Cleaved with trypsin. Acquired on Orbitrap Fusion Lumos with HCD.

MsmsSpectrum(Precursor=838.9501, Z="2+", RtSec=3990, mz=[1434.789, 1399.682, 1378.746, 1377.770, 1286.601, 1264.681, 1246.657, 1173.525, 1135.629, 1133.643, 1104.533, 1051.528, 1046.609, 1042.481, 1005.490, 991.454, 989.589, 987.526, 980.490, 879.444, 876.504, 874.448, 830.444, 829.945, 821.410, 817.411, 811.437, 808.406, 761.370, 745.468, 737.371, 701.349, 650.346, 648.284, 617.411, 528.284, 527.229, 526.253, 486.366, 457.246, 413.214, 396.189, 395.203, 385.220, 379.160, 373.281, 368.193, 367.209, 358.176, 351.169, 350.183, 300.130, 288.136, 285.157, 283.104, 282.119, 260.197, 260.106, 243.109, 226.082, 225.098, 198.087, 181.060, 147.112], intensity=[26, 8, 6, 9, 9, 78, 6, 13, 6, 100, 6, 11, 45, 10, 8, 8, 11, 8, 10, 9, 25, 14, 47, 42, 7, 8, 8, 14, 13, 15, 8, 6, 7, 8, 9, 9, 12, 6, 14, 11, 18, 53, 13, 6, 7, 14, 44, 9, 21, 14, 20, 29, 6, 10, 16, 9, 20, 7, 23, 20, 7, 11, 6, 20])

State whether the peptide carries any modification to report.
None to report.

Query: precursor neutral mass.
Subtract 1.00728 from the m/z and multiply the result by 2: 1675.886 Da.

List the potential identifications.
QNGLMSGLMQMLLLK, probability 99%

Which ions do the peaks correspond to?
y1 (147.112) | b2-H2O (225.098) | b2-NH3 (226.082) | b2 (243.109) | internal MQ (260.106) | y2 (260.197) | b3-H2O (282.119) | b3-NH3 (283.104) | internal NGL (285.157) | b3 (300.130) | y3 (373.281) | a4 (385.220) | b4-H2O (395.203) | b4-NH3 (396.189) | b4 (413.214) | y4 (486.366) | b5-NH3 (527.229) | y5 (617.411) | y6 (745.468) | precursor-H2O²⁺ (829.945) | precursor-H2O²⁺ 13C (830.444) | y7 (876.504) | y8 (989.589) | b10-H2O (1042.481) | y9 (1046.609) | y10 (1133.643) | b11-H2O (1173.525) | y11 (1264.681) | b12-H2O (1286.601) | y12 (1377.770) | b13-H2O (1399.682) | y13 (1434.789)

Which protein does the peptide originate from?
TraB domain-containing protein (TRABD, Q9H4I3), residues 140 to 154.

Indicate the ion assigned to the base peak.
That's y10 at m/z 1133.643, in other words the last 10 residues (SGLMQMLLLK), charge 1+.

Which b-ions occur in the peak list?
b2, b3 and b4.